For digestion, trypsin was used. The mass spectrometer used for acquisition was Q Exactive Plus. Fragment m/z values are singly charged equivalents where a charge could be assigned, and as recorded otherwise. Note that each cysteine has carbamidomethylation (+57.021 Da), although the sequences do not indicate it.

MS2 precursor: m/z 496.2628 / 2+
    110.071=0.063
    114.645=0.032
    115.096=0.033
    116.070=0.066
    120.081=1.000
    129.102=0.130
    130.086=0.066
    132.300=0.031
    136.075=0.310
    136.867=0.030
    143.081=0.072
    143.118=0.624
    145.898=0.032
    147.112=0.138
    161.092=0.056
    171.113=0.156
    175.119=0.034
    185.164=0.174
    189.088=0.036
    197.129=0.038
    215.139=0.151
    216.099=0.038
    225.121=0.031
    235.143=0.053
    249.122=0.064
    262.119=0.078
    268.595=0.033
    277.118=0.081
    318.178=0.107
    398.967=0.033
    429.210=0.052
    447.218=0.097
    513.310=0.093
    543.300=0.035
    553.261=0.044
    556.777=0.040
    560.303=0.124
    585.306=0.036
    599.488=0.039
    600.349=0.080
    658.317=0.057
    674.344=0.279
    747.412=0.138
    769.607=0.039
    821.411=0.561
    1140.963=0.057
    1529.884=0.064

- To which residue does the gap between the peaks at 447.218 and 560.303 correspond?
  The gap amounts to 113.085; the matching residue is leucine or isoleucine (L/I) at residue mass 113.084.

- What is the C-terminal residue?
  Lysine (K).

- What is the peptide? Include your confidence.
  AVFNLENGK [good, 85%]; alternatively another sequence or form [speculative, 15%]

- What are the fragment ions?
  imm F: 120.081
y_1-H2O: 129.102
y_1-NH3: 130.086
a_2: 143.118
y_1: 147.112
b_2: 171.113
int FN: 262.119
b_3: 318.178
y_4-H2O: 429.210
y_4: 447.218
y_5: 560.303
b_6: 674.344
y_7: 821.411

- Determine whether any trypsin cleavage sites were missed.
  Zero missed sites.